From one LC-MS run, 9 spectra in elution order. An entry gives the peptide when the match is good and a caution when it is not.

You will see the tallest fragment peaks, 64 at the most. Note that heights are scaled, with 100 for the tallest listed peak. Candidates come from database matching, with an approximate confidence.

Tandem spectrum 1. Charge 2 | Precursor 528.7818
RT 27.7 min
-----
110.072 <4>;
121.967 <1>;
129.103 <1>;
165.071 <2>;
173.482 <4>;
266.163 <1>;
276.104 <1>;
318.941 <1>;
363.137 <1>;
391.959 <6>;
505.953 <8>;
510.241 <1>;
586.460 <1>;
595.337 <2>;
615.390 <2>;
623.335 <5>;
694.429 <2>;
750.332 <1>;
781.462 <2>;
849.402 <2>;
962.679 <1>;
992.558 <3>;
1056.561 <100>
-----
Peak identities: 694.43 is y6, 781.46 is y7, 276.10 is b2, 363.14 is b3, 110.07 is H immonium
Peptide: M[Oxidation]QSPSLHKL
Confidence: possible

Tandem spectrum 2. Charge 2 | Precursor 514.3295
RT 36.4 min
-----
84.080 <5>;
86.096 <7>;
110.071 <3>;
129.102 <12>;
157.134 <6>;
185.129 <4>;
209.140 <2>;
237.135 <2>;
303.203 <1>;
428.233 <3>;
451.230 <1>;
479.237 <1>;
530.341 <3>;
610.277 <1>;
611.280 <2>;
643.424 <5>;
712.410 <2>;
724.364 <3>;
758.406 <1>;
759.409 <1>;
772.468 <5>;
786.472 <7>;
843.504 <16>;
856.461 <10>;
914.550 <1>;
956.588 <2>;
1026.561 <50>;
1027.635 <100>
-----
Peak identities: 786.47 is y7, 84.08 is K-NH3 immonium, 86.10 is L/I immonium
Peptide: KLPQTVKTL
Confidence: possible
Probably co-isolated: ALAEINRKI, 2+, precursor 514.32. Ions: 185.13 is b2, 530.34 is y4, 643.42 is y5, 772.47 is y6, 843.50 is y7, 956.59 is y8

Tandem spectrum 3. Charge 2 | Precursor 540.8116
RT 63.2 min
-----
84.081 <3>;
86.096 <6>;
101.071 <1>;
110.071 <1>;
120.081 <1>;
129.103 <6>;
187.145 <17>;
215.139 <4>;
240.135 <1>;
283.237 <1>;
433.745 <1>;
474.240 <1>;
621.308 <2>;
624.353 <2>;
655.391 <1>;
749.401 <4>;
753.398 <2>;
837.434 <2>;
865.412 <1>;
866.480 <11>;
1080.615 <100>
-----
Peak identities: 624.35 is y5, 753.40 is y6, 866.48 is y7, 433.75 is y7^2, 215.14 is b2, 187.15 is a2, 1080.62 is precursor, 474.24 is internal LEKC, 84.08 is K-NH3 immonium, 86.10 is L/I immonium, 120.08 is F immonium
Peptide: TILEKCFKV
Confidence: probable
PTMs: none
Source protein: Origin recognition complex subunit 3 (ORC3, Q9UBD5)
Taxon: Homo sapiens

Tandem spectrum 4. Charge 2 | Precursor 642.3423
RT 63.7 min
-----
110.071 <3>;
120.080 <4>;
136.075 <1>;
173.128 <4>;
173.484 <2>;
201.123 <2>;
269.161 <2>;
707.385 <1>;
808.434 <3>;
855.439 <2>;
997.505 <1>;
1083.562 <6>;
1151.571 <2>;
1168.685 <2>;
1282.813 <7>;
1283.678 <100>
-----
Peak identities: 269.16 is y2, 707.39 is y6, 808.43 is y7, 1083.56 is y9, 201.12 is b2, 997.51 is b9-H2O, 173.13 is a2, 1283.68 is precursor, 110.07 is H immonium, 120.08 is F immonium
Peptide: SLFQTSHTLHL
Confidence: probable
PTMs: none
Source protein: Cell cycle and apoptosis regulator protein 2 (CCAR2, Q8N163)
Taxon: Homo sapiens

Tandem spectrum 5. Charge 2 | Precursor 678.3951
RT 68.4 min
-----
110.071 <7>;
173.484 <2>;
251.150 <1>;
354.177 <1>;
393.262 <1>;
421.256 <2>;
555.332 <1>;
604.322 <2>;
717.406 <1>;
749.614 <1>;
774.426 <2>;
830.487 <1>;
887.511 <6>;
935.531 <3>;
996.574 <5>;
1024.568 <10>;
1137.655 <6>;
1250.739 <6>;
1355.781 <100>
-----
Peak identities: 935.53 is y8, 421.26 is b4, 774.43 is b7, 887.51 is b8, 1024.57 is b9, 1137.66 is b10, 1250.74 is b11, 393.26 is a4, 996.57 is a9, 1355.78 is precursor, 354.18 is internal PQQ, 604.32 is internal PQQLH, 717.41 is internal PQQLHL, 110.07 is H immonium
Peptide: GLLHPQQLHLLS
Confidence: confident
PTMs: none
Source protein: Zinc finger CCCH domain-containing protein 14 (ZC3H14, Q6PJT7)
Taxon: Homo sapiens

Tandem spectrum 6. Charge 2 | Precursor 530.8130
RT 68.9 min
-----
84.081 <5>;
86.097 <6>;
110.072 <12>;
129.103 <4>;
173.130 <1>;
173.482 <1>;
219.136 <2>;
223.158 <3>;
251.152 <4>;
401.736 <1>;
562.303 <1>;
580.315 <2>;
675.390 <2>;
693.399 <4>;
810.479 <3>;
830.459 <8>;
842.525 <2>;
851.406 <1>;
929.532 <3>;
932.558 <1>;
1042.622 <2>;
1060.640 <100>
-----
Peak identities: 810.48 is y7, 251.15 is b2, 580.32 is b5, 693.40 is b6, 830.46 is b7, 929.53 is b8, 562.30 is b5-H2O, 675.39 is b6-H2O, 223.16 is a2, 86.10 is L/I immonium, 110.07 is H immonium
Peptide: HIDTILHVL
Confidence: confident
PTMs: none
Source protein: AP-1 complex subunit gamma-like 2 (AP1G2, O75843)
Taxon: Homo sapiens

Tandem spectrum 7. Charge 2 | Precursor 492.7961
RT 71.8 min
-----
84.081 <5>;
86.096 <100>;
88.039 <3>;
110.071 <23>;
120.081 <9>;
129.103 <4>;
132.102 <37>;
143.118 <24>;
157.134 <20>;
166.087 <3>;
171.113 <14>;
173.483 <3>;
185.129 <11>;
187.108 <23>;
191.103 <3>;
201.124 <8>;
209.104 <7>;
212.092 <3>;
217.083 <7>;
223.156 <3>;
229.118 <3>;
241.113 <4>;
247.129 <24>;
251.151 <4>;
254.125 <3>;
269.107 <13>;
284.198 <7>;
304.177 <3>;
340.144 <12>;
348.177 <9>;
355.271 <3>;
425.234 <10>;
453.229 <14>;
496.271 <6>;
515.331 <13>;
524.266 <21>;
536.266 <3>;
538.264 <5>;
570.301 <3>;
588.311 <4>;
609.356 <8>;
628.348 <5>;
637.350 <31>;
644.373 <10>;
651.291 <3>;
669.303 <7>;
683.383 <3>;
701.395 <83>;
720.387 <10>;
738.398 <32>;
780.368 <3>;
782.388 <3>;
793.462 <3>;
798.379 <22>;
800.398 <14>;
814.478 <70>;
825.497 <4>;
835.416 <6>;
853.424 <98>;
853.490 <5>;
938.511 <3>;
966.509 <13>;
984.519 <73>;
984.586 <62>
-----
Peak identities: 132.10 is y1, 515.33 is y4, 644.37 is y5, 701.40 is y6, 814.48 is y7, 171.11 is b2, 284.20 is b3, 853.49 is b8, 683.38 is y6-H2O, 143.12 is a2, 825.50 is a8, 984.59 is precursor, 86.10 is L/I immonium
Peptide: GLLGENRLL
Confidence: confident
PTMs: none
Source protein: Protein NYNRIN (NYNRIN, Q9P2P1)
Taxon: Homo sapiens

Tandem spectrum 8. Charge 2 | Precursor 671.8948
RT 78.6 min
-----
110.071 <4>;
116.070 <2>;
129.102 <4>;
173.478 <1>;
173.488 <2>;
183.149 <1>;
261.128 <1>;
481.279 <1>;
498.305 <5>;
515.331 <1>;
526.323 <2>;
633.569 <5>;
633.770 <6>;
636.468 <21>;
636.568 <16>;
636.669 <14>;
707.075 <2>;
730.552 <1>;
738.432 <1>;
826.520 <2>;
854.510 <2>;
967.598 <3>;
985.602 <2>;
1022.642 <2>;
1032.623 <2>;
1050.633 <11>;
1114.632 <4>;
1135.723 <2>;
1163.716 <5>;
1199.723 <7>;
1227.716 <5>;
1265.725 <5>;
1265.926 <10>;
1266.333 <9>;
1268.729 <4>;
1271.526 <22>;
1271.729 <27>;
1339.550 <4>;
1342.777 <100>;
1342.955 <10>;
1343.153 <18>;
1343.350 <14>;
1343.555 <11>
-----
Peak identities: 116.07 is y1, 498.31 is b4, 854.51 is b7, 967.60 is b8, 1114.63 is b9, 1227.72 is b10, 481.28 is b4-NH3, 1050.63 is b9-CH4SO, 1163.72 is b10-CH4SO, 826.52 is a7, 1199.72 is a10, 1342.78 is precursor
Peptide: RLLDKVELM[Oxidation]LP
Confidence: probable
PTMs: oxidation on M9
Source protein: Mitochondrial pyruvate carrier 2 (MPC2, O95563)
Taxon: Homo sapiens

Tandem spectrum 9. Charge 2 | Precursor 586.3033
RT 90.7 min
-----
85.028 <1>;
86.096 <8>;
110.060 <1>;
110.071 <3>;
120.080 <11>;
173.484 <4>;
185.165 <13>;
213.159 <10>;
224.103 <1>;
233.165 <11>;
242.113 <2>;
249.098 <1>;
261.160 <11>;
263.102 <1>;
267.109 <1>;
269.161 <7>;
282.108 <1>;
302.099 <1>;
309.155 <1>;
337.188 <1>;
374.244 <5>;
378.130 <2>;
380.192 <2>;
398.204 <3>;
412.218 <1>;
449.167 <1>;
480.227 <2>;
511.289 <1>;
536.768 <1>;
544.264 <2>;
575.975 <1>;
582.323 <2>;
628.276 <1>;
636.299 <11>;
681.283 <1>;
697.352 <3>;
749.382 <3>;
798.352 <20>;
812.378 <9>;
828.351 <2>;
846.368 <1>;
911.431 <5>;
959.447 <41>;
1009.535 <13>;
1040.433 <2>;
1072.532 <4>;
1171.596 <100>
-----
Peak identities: 269.16 is y2, 398.20 is y3, 511.29 is y4, 582.32 is y5, 697.35 is y6, 812.38 is y7, 959.45 is y8, 480.23 is y8^2, 1072.53 is y9, 536.77 is y9^2, 213.16 is b2, 380.19 is y3-H2O, 185.17 is a2, 1171.60 is precursor, 302.10 is internal DDA, 378.13 is internal FDD, 449.17 is internal FDDA, 86.10 is L/I immonium, 110.07 is H immonium, 120.08 is F immonium
Peptide: VLFDDALEHL
Confidence: confident
PTMs: none
Source protein: Dynein axonemal heavy chain 10 (DNAH10, Q8IVF4)
Taxon: Homo sapiens

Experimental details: The specimen is from Homo sapiens. Sample details: run type: fraction series; strain: SK-N-MC expressing HLA-A*02:01; material: cells; health: Ewing sarcoma; treatment: untreated; extract: HLA class I peptides (bb7.2 immunoprecipitation); fraction: 6. Digestion: none; peptides measured without protease treatment. Mass spectrometer used: Orbitrap Fusion.